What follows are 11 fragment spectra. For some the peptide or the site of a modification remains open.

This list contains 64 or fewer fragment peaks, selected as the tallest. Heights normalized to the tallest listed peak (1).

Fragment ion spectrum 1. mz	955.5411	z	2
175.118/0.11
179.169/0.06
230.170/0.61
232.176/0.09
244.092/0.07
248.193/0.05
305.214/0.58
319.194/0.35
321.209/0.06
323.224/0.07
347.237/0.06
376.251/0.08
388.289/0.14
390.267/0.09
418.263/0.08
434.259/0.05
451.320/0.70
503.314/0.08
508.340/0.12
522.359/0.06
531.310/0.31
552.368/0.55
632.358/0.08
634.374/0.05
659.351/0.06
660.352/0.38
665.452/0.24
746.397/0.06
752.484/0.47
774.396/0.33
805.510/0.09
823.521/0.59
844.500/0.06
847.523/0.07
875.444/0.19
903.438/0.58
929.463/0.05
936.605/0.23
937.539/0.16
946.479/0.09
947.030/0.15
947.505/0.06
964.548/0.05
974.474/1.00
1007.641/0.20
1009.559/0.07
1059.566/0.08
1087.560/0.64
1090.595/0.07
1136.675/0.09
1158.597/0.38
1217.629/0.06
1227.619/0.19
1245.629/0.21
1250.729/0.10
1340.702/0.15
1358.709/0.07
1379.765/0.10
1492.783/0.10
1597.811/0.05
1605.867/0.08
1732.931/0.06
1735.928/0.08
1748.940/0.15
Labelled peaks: 244.092 (int(EN)); 305.214 (cleaved tag); 451.320 (y1); 503.314 (a2); 531.310 (b2); 552.368 (y2); 632.358 (a3); 660.352 (b3); 665.452 (y3); 746.397 (y11-NH3++); 752.484 (y4); 774.396 (b4); 805.510 (y5-H2O); 823.521 (y5); 875.444 (a5); 903.438 (b5); 936.605 (y6); 946.479 (a6); 947.030 (prec-NH3++); 974.474 (b6); 1007.641 (y7); 1059.566 (a7); 1087.560 (b7); 1136.675 (y8); 1158.597 (b8); 1217.629 (a9); 1227.619 (b9-H2O); 1245.629 (b9); 1250.729 (y9); 1340.702 (b10-H2O); 1358.709 (b10); 1379.765 (y10)
Ranking: {"(tmtpro)-PEENEAIASITK(tmtpro)": "confident"}
Calculated monoisotopic mass: 1909.0654 Da; Error: +1.2 ppm; Cleavage: one end was not made by the enzyme

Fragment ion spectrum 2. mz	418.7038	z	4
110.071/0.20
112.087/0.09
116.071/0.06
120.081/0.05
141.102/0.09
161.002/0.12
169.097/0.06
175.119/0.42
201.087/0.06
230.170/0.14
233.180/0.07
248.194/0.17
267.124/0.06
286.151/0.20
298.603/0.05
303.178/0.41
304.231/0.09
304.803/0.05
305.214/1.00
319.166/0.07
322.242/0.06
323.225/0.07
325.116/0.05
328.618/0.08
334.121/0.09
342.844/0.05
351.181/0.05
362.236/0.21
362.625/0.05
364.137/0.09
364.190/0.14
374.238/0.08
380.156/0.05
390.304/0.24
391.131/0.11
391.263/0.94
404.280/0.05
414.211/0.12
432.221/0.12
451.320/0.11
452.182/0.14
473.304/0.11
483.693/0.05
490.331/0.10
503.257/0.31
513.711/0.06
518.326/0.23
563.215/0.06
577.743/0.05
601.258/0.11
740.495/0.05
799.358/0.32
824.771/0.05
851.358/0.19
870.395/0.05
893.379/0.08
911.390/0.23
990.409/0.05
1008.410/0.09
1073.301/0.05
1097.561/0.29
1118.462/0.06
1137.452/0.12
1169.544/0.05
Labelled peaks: 112.087 (immonium R-NH3); 175.119 (y1); 201.087 (int(AE)); 286.151 (y2-NH3); 303.178 (y2); 305.214 (cleaved tag); 328.618 (y5++); 364.137 (y6++); 391.263 (a1); 414.211 (y3-H2O); 432.221 (y3); 490.331 (a2); 503.257 (y4); 513.711 (y9++); 518.326 (b2); 577.743 (y10++); 893.379 (y8-H2O); 911.390 (y8); 1008.410 (y9-H2O); 1137.452 (y10-NH3); 1169.544 (b8)
Ranking: {"(tmtpro)-NVQDAIADAEQR with a calcium ion in place of two protons (+37.947 Da); the site is not settled": "probable"}

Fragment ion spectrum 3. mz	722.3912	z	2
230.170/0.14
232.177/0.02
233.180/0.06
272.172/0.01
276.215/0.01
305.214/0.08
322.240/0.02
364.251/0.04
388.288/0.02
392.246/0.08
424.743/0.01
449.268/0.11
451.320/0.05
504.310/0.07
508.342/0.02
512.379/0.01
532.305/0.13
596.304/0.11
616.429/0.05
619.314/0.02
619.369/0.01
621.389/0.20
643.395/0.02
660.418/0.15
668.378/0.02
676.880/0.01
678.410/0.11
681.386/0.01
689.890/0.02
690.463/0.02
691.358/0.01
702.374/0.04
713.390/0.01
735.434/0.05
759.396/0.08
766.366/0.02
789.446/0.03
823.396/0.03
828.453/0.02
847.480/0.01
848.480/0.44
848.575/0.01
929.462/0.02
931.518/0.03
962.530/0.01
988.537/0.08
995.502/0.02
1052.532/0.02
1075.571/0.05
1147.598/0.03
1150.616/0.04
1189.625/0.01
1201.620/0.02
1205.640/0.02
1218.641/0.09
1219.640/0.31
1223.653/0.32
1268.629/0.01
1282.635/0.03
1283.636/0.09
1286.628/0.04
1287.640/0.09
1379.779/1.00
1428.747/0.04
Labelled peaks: 305.214 (cleaved tag); 364.251 (a1); 392.246 (b1); 424.743 (y6++); 449.268 (b2); 451.320 (y1); 508.342 (y2); 532.305 (b3-CH4SO); 596.304 (b3); 621.389 (y3); 678.410 (y4); 702.374 (b5-CH4SO); 713.390 (prec-H2O++); 735.434 (y5); 759.396 (b6-CH4SO); 766.366 (b5); 823.396 (b6); 848.480 (y6); 929.462 (b8-CH4SO); 931.518 (y7-CH4SO); 988.537 (y8-CH4SO); 1052.532 (y8)
Ranking: {"(tmtpro)-SGM(ox)P(ox)GGP(ox)GK(tmtpro)": "probable"}
Calculated monoisotopic mass: 1442.7685 Da; Error: -0.4 ppm

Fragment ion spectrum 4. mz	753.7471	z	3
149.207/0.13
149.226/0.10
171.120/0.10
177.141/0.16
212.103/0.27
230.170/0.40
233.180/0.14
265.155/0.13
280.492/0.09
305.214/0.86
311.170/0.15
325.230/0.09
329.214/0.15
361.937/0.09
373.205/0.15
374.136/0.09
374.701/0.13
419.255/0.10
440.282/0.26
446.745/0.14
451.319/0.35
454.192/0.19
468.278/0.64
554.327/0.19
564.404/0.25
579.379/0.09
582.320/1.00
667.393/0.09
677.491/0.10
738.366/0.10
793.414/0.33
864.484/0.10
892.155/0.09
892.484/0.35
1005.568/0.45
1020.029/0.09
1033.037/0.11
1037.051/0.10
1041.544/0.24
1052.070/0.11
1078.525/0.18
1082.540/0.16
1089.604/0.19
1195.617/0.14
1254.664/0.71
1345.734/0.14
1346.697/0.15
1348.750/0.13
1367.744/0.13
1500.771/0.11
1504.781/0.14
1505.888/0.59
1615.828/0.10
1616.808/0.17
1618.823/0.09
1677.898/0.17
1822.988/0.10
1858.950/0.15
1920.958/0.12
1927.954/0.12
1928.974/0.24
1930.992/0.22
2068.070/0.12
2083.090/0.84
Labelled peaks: 305.214 (cleaved tag); 311.170 (int(PNV)); 440.282 (a1); 468.278 (b1); 554.327 (a2); 582.320 (b2); 793.414 (b4); 864.484 (a5); 892.484 (b5); 1005.568 (b6); 1254.664 (y8); 1345.734 (b9); 1367.744 (y9); 1677.898 (y12); 2068.070 (b13-NH3)
Ranking: {"[+304.2071]-YNPNVLP[+15.9949]VQC[+45.9877]TGK[+304.2071]R": "unlikely"}

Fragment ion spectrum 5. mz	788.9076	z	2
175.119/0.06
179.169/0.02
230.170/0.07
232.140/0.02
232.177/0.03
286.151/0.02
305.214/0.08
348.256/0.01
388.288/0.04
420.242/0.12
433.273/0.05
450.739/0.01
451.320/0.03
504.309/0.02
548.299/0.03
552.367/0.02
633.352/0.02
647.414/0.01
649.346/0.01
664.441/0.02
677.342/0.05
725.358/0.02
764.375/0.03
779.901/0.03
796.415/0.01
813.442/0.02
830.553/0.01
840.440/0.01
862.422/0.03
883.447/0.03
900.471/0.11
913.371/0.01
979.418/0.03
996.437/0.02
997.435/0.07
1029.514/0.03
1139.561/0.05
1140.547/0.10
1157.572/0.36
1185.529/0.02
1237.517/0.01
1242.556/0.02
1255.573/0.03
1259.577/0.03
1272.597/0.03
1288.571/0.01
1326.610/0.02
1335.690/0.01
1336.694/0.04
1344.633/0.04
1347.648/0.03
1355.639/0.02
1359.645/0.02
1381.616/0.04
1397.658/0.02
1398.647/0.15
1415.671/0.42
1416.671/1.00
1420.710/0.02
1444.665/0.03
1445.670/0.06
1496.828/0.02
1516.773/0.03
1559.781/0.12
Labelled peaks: 175.119 (y1); 232.140 (y2); 305.214 (cleaved tag); 420.242 (b1); 450.739 (y5++); 548.299 (b2); 647.414 (y3-NH3); 649.346 (a3); 664.441 (y3); 677.342 (b3); 764.375 (b4); 779.901 (prec-H2O++); 796.415 (y4-NH3); 813.442 (y4); 883.447 (y5-NH3); 900.471 (y5); 913.371 (b5); 1029.514 (y6); 1139.561 (y7-H2O); 1140.547 (y7-NH3); 1157.572 (y7)
Ranking: {"[+304.2071]-DQESC[+45.9877]K[+304.2071]GR": "probable"}

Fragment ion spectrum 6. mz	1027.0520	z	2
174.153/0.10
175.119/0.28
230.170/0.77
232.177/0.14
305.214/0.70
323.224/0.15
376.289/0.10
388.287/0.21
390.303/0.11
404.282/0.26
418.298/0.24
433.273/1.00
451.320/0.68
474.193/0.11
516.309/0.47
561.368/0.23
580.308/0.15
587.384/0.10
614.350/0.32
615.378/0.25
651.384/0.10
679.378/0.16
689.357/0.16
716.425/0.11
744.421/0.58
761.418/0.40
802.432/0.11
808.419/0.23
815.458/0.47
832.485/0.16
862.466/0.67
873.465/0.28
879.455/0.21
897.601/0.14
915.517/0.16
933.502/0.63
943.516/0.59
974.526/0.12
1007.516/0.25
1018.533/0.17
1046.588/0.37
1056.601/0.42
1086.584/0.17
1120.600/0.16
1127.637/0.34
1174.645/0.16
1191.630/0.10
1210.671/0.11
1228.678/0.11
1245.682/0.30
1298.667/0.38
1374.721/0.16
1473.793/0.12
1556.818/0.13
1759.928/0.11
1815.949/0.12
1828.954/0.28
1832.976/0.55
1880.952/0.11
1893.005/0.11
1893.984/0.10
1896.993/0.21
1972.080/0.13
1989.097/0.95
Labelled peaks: 305.214 (cleaved tag); 433.273 (b1); 451.320 (y1); 516.309 (b2-CH4SO); 580.308 (b2); 614.350 (y2); 615.378 (b3-CH4SO); 651.384 (a3); 679.378 (b3); 744.421 (b4-CH4SO); 761.418 (y3); 808.419 (b4); 815.458 (b5-CH4SO); 862.466 (y4); 879.455 (b5); 933.502 (y5); 943.516 (b6-CH4SO); 1007.516 (b6); 1018.533 (prec-NH3++); 1046.588 (y6); 1056.601 (b7-CH4SO); 1120.600 (b7); 1127.637 (b8-CH4SO); 1174.645 (y7); 1191.630 (b8); 1228.678 (b9-CH4SO); 1245.682 (y8); 1374.721 (y9); 1473.793 (y10)
Ranking: {"(tmtpro)-QM(ox)VEAQLATFM(diox)K(tmtpro)": "probable"}
Calculated monoisotopic mass: 2052.0881 Da; Error: +0.7 ppm

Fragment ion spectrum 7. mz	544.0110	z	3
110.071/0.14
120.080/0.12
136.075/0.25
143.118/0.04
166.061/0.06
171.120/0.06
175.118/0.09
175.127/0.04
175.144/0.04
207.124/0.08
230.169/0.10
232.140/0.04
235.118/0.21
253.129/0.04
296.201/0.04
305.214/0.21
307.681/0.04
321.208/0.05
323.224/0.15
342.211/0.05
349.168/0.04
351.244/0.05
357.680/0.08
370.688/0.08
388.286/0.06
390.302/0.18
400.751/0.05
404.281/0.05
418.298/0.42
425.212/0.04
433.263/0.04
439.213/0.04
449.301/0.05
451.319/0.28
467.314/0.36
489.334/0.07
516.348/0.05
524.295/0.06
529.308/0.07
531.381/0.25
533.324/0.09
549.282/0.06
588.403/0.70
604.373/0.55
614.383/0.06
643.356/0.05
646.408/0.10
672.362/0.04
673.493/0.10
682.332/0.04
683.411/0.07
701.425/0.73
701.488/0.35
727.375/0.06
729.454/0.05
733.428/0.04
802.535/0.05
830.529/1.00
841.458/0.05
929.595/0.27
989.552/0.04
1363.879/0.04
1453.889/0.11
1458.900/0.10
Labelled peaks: 110.071 (immonium H); 305.214 (cleaved tag); 390.302 (a1); 400.751 (y4++); 418.298 (b1); 451.319 (y1); 531.381 (b2); 588.403 (b3); 604.373 (y2); 673.493 (a4); 683.411 (y3-H2O); 701.425 (y3); 701.488 (b4); 802.535 (a5); 830.529 (b5); 929.595 (b6)
Ranking: {"(tmtpro)-LIGIEVPH(ox)K(tmtpro)": "likely"}

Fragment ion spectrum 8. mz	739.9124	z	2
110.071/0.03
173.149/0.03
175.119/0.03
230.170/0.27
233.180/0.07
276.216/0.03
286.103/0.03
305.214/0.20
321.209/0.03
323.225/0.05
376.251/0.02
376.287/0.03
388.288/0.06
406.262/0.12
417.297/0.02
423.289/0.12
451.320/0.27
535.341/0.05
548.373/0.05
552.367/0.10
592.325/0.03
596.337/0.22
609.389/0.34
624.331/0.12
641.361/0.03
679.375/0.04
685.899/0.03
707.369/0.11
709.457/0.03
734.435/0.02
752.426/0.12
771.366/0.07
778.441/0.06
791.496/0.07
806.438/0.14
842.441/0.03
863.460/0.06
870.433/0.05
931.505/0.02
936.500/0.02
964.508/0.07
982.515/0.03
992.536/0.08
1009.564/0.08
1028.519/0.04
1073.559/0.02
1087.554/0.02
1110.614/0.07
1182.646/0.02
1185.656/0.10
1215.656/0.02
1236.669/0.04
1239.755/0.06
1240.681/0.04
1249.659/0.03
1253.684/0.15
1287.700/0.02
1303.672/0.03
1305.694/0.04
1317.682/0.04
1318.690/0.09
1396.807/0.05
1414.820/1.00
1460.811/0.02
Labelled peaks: 305.214 (cleaved tag); 406.262 (b1); 451.320 (y1); 535.341 (y2-NH3); 552.367 (y2); 596.337 (a2); 609.389 (y3); 624.331 (b2); 707.369 (b3-CH4SO); 771.366 (b3); 791.496 (y5-CH4SO); 806.438 (b4-CH4SO); 842.441 (a4); 863.460 (b5-CH4SO); 870.433 (b4); 964.508 (b6-CH4SO); 1009.564 (y6-CH4SO); 1073.559 (y6)
Ranking: {"(tmtpro)-TW(diox)M(ox)VGTK(tmtpro)": "probable"}
Calculated monoisotopic mass: 1477.8096 Da; Error: +0.4 ppm

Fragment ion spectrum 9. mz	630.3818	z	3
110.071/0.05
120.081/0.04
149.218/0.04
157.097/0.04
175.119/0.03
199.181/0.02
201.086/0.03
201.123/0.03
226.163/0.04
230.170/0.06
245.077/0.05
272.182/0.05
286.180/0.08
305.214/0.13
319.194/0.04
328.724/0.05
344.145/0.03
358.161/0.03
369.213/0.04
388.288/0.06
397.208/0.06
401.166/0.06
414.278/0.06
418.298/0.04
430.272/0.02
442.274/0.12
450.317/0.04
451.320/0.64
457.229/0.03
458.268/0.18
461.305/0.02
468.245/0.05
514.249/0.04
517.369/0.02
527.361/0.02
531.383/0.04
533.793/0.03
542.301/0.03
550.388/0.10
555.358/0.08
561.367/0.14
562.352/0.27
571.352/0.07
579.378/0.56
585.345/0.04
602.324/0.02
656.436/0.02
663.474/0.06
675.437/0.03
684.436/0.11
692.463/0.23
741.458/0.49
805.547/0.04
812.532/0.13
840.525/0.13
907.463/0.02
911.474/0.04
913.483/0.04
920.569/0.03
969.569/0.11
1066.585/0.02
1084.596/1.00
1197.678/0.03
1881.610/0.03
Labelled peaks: 110.071 (immonium H); 157.097 (int(GV)); 226.163 (y1++); 245.077 (int(ED)); 286.180 (b2++); 305.214 (cleaved tag); 344.145 (int(VED)); 358.161 (int(EDL)); 401.166 (int(GVED)); 430.272 (a1); 451.320 (y1); 457.229 (int(VEDL)); 458.268 (b1); 533.793 (b7-H2O++); 561.367 (y2-H2O); 562.352 (y2-NH3); 571.352 (b2); 579.378 (y2); 656.436 (a3); 675.437 (y3-NH3); 684.436 (b3); 692.463 (y3); 741.458 (b4); 805.547 (y4); 812.532 (a5); 840.525 (b5); 920.569 (y5); 969.569 (b6); 1066.585 (b7-H2O); 1084.596 (b7); 1197.678 (b8)
Ranking: {"(tmtpro)-H(ox)LLGVEDLLQK(tmtpro)": "likely"}

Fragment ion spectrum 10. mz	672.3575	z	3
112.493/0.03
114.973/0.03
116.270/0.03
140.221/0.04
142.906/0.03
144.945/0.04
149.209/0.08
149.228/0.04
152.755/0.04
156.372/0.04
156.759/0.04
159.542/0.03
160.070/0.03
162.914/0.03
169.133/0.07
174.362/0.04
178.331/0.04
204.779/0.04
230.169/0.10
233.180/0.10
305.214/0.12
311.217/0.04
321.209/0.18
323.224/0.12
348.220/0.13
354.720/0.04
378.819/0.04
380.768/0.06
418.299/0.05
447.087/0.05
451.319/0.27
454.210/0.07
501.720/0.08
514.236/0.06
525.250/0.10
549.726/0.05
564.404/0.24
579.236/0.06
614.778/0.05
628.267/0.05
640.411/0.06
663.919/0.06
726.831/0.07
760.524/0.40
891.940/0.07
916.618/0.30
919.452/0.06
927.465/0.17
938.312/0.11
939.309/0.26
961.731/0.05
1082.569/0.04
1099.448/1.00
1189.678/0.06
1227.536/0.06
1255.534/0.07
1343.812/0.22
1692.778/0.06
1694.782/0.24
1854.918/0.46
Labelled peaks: 305.214 (cleaved tag); 380.768 (y4++); 451.319 (y1); 454.210 (b1); 525.250 (b2); 564.404 (y2); 628.267 (b9++); 760.524 (y4); 916.618 (y6); 1099.448 (b7); 1227.536 (a9); 1255.534 (b9)
Ranking: {"[+304.2071]-C[+45.9877]APC[+45.9877]RGN[+0.9840]GVPVLK[+304.2071]": "unlikely"}

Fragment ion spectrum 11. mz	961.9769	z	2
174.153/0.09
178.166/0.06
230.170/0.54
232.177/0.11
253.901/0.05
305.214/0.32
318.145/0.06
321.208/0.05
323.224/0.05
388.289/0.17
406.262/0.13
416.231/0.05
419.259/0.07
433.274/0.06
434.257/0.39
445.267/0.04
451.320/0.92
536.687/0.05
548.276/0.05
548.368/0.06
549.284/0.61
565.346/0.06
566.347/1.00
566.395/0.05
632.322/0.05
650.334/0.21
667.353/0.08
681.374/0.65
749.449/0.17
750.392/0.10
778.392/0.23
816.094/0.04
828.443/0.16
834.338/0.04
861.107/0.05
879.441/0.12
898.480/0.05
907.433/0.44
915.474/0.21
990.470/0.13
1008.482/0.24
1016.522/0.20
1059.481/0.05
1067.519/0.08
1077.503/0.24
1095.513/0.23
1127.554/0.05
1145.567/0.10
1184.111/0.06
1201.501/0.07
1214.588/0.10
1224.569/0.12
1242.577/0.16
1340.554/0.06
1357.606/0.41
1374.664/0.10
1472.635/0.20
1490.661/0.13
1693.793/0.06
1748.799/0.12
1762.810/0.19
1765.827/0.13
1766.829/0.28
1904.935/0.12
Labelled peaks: 305.214 (cleaved tag); 406.262 (a1); 434.257 (b1); 451.320 (y1); 549.284 (b2); 566.347 (y2); 632.322 (b3-H2O); 650.334 (b3); 681.374 (y3); 750.392 (a4); 778.392 (b4); 828.443 (y4); 879.441 (a5); 907.433 (b5); 915.474 (y5); 990.470 (b6-H2O); 1008.482 (b6); 1016.522 (y6); 1067.519 (a7); 1077.503 (b7-H2O); 1095.513 (b7); 1127.554 (y7-H2O); 1145.567 (y7); 1214.588 (a8); 1224.569 (b8-H2O); 1242.577 (b8); 1357.606 (b9); 1374.664 (y9); 1472.635 (b10)
Ranking: {"(tmtpro)-EDTQETSFN(deam)DK(tmtpro)": "confident"}
Calculated monoisotopic mass: 1921.9402 Da; Error: -0.5 ppm

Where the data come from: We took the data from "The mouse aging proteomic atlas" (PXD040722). Organism(s): Mus musculus. For digestion, trypsin was used. The mass spectrometer used for acquisition was Orbitrap Fusion Lumos.